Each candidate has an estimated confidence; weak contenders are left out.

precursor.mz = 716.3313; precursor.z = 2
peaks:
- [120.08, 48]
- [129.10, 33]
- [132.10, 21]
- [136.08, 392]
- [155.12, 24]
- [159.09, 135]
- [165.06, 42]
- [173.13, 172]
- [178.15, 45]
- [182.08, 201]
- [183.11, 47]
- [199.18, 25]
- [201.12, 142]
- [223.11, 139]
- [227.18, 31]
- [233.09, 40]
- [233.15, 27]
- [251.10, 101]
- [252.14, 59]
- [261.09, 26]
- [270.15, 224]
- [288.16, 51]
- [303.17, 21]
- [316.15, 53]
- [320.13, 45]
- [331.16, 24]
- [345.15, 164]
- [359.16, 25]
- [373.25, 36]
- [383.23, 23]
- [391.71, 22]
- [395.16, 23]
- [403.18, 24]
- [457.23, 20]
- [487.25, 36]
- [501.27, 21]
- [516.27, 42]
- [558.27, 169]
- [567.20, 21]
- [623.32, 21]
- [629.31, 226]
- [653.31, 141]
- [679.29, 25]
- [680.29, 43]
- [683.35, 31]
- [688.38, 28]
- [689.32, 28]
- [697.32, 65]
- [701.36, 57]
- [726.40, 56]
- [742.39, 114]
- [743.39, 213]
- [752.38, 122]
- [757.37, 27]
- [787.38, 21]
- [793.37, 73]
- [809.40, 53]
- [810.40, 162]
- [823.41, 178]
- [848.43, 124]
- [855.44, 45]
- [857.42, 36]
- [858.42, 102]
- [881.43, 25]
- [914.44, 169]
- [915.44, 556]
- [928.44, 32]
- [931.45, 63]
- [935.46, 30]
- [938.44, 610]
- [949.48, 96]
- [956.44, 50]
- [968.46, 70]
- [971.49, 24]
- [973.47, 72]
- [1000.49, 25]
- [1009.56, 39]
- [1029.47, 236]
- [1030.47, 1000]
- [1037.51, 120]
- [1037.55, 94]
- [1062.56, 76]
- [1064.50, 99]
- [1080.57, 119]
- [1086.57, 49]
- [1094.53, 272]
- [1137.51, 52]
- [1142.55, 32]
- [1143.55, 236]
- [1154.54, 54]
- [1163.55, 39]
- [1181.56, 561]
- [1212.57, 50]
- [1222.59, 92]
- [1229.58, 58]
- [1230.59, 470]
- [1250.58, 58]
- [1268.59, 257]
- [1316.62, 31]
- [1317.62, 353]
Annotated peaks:
y1	182.08
y4	653.31
y5	752.38
y6	823.41
y7	938.44
y8	1037.51
y9	1094.53
y10	1181.56
y11	1268.59
b2	251.10
b4	395.16
b7	680.29
b9	935.46
b10	1064.50
b11	1250.58
y10-H2O	1163.55
b2-H2O	233.09
b3-H2O	320.13
a2	223.11
a11	1222.59
int(SSGV)	331.16
int(SGVD)	359.16
Imm-Y	136.08
Imm-W	159.09
ID: YSSGVDAVREWY
Match probability: 0.99
Other candidates: none close
Molecular formula: C65H90N16O21 | Calculated monoisotopic mass: 1430.6466 Da | Explained intensity: 34% | Backbone bonds with an ion: 11 of 11 | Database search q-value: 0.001 | Measured neutral mass: 1430.648 Da

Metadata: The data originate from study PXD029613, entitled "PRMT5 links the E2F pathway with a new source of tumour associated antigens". Sample organism: Homo sapiens. HLA class I complexes immunoprecipitated with W6/32 antibody, eluted with acetic acid, peptides separated on ProSwift RP-1S into two pooled fractions (even/odd), label-free, Orbitrap Fusion Lumos. Conditions of this sample: strain: HCT116; material: colon cancer cells. The spectra come from peptides that were not subjected to protease digestion. What were the spectra measured on? Orbitrap Fusion Lumos.